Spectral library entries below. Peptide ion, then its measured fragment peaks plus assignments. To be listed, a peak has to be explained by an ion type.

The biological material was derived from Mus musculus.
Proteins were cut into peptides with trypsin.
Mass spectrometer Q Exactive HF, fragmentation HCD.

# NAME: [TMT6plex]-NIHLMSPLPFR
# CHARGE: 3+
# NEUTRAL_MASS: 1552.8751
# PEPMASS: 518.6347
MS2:
457.297; 999 <b2+>
344.213; 644 <b1+>
429.302; 430 <a2+>
594.357; 331 <b3+>
402.214; 331 <y3-NH3+>
175.119; 327 <y1+>
230.171; 263 <tag ion>
419.240; 236 <y3+>
629.377; 223 <y5+>
217.133; 186 <internal-PF-CO>
245.129; 157 <internal-PF>
297.682; 155 <b3++>
566.361; 141 <a3+>
305.161; 122 <y2-NH3+>
716.409; 120 <y6+>
316.218; 95 <a1+>
183.150; 57 <internal-PL-CO>
185.093; 49 <internal-SP>
847.449; 45 <y7+>
158.093; 43 <y1-NH3+>
120.081; 40 <imm. F>
211.144; 38 <internal-PL>
532.322; 35 <y4+>
280.166; 32 <internal-SPL-H2O>
298.175; 28 <internal-SPL>
$$$$
Confidence in the match: very strong, 99%